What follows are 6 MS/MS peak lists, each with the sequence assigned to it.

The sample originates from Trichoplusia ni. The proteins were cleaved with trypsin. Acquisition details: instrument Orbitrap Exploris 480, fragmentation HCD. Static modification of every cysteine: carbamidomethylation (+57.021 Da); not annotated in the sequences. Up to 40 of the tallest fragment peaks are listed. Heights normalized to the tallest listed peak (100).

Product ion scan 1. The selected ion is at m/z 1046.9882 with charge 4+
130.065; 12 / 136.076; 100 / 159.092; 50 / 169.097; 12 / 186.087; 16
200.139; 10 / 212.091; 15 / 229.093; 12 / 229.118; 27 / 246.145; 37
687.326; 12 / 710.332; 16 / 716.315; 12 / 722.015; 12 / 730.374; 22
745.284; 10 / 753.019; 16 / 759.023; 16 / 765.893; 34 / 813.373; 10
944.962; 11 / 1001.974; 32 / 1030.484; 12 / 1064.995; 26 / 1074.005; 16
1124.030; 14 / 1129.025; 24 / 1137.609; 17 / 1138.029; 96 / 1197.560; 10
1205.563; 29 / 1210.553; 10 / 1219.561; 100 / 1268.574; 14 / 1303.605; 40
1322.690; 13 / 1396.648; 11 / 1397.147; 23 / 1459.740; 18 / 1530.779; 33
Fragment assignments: 136.076 = immonium Y; 159.092 = immonium W; 169.097 = AP internal; 186.087 = NA internal; 200.139 = a3; 229.093 = NN internal; 229.118 = y2-17; 246.145 = y2; 687.326 = b20^3; 730.374 = b14^2; 759.023 = b22^3; 765.893 = b15^2; 813.373 = b23^3; 1001.974 = b19^2; 1030.484 = b20^2; 1064.995 = b21-18^2; 1074.005 = b21^2; 1129.025 = b22-18^2; 1137.609 = b11; 1138.029 = b22^2; 1210.553 = b23-18^2; 1219.561 = b23^2; 1303.605 = b25^2; 1322.690 = b13; 1396.648 = b26^2; 1397.147 = b26^2 isotope; 1459.740 = b14; 1530.779 = b15
Assignment: IGGTSHRLLSDNAHAPEMDGSQYPAWSEQNNLNNYANL
Estimated probability: 90%
Residues the ladder does not order: I1-D11, N12-A13, P16-D19, P24-A25, S27-A36, N37-L38

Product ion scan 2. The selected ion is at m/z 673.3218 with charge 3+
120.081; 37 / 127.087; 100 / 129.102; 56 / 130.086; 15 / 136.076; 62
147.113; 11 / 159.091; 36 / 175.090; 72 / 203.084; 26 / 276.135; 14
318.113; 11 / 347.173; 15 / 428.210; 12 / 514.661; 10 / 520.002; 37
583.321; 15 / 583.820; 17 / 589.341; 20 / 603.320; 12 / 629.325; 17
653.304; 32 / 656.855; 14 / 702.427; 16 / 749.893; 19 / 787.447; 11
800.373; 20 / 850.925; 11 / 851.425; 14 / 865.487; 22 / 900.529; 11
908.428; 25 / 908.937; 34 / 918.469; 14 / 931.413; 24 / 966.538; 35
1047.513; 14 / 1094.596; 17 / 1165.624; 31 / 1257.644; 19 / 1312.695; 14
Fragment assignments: 120.081 = immonium F; 129.102 = y1-18; 130.086 = y1-17; 136.076 = immonium Y; 147.113 = y1; 159.091 = immonium W; 175.090 = a2; 203.084 = b2; 318.113 = b3; 347.173 = FAQ internal; 583.321 = y10^2; 583.820 = y10^2 isotope; 589.341 = y5; 656.855 = y11^2; 702.427 = y6; 749.893 = y12^2; 850.925 = y14^2; 851.425 = y14^2 isotope; 865.487 = y7; 908.428 = y15^2; 908.937 = y15^2 isotope; 966.538 = y8; 1094.596 = y9; 1165.624 = y10; 1312.695 = y11
Assignment: AMDSDWFAQTYLGRQTK
Estimated probability: 99%
Residues the ladder does not order: A1-M2, S4-D5, G13-T16

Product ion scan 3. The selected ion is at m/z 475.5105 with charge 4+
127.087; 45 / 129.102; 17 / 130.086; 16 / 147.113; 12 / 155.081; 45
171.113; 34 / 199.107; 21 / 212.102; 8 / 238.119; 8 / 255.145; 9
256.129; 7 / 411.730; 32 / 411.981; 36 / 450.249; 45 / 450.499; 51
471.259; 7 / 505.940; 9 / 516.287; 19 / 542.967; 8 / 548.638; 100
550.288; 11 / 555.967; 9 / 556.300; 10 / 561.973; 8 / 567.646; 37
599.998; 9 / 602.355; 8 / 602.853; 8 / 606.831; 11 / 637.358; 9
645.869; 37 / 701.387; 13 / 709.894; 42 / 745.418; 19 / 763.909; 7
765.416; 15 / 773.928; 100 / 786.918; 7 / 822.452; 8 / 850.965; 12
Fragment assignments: 127.087 = PG-28 internal; 129.102 = y1-18; 130.086 = y1-17; 147.113 = y1; 155.081 = PG internal; 171.113 = a2; 199.107 = b2; 212.102 = GPG internal; 238.119 = b3-18; 256.129 = b3; 411.730 = y16^4; 411.981 = y16^4 isotope; 450.249 = y18^4; 450.499 = y18^4 isotope; 471.259 = prec-17^4; 516.287 = y15^3; 548.638 = y16^3; 567.646 = y17^3; 599.998 = y18^3; 602.355 = y11^2; 602.853 = y11^2 isotope; 637.358 = b14-18^2; 645.869 = y12^2; 701.387 = y13-17^2; 709.894 = y13^2; 745.418 = y14^2; 765.416 = y15-17^2; 773.928 = y15^2; 822.452 = y16^2; 850.965 = y17^2
Assignment: TPGPGAQSALRALARSSMK
Estimated probability: 99%
Residues the ladder does not order: A9-M18

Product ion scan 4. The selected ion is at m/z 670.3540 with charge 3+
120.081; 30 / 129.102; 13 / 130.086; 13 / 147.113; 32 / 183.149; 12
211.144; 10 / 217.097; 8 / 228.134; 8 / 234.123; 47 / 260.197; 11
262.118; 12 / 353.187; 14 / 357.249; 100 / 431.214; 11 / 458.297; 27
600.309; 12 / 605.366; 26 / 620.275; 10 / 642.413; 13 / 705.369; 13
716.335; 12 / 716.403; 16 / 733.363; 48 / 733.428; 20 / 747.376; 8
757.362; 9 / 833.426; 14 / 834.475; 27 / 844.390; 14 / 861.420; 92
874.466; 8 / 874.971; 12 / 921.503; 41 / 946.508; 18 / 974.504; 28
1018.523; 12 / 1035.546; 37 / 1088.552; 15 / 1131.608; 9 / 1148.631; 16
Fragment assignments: 120.081 = immonium F; 129.102 = y1-18; 130.086 = y1-17; 147.113 = y1; 183.149 = PL-28 internal; 211.144 = PL internal; 228.134 = LN internal; 234.123 = a2; 260.197 = y2; 262.118 = b2; 357.249 = y3; 431.214 = b7^2; 458.297 = y4; 605.366 = y5; 620.275 = b5; 705.369 = a6; 716.335 = b6-17; 716.403 = y6-17; 733.363 = b6; 733.428 = y6; 833.426 = a7; 834.475 = y7; 844.390 = b7-17; 861.420 = b7; 874.466 = y15^2; 874.971 = y15^2 isotope; 921.503 = y8; 946.508 = a8; 974.504 = b8; 1018.523 = y9-17; 1035.546 = y9; 1088.552 = b9; 1131.608 = y10-17; 1148.631 = y10
Assignment: NFDRSLQLNSTQFTPLK
Estimated probability: 99%
Residues the ladder does not order: N1-F2, D3-S5

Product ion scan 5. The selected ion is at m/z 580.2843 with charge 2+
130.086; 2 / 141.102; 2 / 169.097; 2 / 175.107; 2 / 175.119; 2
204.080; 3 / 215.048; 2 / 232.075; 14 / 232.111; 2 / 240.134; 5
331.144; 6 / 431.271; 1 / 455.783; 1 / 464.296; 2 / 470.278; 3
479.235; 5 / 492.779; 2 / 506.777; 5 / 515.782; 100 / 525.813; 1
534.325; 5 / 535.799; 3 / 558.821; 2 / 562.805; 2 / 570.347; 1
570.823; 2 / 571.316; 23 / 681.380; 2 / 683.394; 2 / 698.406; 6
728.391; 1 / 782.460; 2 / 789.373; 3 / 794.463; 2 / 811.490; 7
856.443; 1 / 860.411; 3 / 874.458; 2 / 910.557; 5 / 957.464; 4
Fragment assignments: 130.086 = y1-17; 175.107 = a2; 479.235 = y9^2; 789.373 = y7; 860.411 = y8; 957.464 = y9
Assignment: TTPAAENAQEK
Estimated probability: 90%
Residues the ladder does not order: A5-K11

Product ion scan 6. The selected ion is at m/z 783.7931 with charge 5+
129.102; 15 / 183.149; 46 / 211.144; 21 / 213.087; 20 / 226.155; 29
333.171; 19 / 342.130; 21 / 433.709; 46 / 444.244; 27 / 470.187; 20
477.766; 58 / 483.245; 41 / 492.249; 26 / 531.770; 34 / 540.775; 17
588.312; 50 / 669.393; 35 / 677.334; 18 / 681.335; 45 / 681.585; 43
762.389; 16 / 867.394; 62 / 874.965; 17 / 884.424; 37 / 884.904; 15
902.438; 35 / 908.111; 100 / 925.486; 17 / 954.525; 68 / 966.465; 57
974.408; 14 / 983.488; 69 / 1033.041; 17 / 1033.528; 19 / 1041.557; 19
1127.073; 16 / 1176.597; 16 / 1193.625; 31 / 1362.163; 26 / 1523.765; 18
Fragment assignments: 129.102 = y1-18; 183.149 = PI-28 internal; 211.144 = PI internal; 213.087 = PD internal; 226.155 = PK internal; 333.171 = b6-17^2; 342.130 = PDE internal; 433.709 = b8-18^2; 444.244 = y4; 470.187 = PDEQ internal; 477.766 = y9^2; 483.245 = b9-18^2; 492.249 = b9^2; 531.770 = b10-18^2; 540.775 = b10^2; 588.312 = b11-18^2; 669.393 = y6; 762.389 = y15^2; 867.394 = b8-17; 874.965 = y17^2; 884.424 = b8; 908.111 = y26^3; 925.486 = y18^2; 954.525 = y9; 966.465 = b9-17; 983.488 = b9; 1033.041 = y20^2; 1041.557 = y10; 1127.073 = y22^2; 1176.597 = b11-17; 1193.625 = b11; 1523.765 = y15
Assignment: QPQRATSDVPIPDEQSTSQTPKPAENASPSTPKPAEK
Estimated probability: 90%
Residues the ladder does not order: Q1-D8, P12-Q15, S16-T17, S18-Q19, P21-K22, P23-A27, P29-T31, P32-K33, P34-K37